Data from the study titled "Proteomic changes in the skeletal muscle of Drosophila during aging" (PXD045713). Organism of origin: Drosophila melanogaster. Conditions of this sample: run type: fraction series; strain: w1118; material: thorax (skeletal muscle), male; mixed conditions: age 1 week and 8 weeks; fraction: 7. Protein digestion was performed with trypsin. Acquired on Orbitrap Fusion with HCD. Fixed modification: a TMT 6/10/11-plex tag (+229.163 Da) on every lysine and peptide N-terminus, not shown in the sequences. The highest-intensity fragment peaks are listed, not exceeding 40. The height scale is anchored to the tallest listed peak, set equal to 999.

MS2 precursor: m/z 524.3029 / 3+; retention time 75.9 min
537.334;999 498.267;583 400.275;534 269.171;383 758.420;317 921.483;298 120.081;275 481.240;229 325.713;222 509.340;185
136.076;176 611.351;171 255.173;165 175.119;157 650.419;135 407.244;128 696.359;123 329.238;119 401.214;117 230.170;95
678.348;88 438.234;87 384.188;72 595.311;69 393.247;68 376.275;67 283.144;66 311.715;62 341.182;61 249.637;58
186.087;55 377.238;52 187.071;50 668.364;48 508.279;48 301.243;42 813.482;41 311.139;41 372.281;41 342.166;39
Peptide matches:
1) VAHIYFLPPER | very high
PTMs: only the fixed ones | Formula: C73[13C]4H116N17[15N]O17 | Precursor error: -0.1 ppm | Share of listed intensity explained: 83% | Cleavages seen: 9 of 10 | Protein: Nuclear pore membrane glycoprotein 210 (Gp210, A1Z6H7) | Location: 510-520 | Observed mass: 1569.887 Da
Peak annotations:
537.334 b3
498.267 y4
400.275 b2
269.171 b3(2+)
758.420 y6
921.483 y7
120.081 immonium F
481.240 y4-NH3
325.713 b4(2+)
509.340 a3
136.076 immonium Y
611.351 y5
175.119 y1
650.419 b4
407.244 b5(2+)
329.238 b1
401.214 y3
230.170 cleaved tag
384.188 y3-NH3
283.144 YF-CO internal
249.637 y4(2+)
301.243 a1
813.482 b5
311.139 YF internal
372.281 a2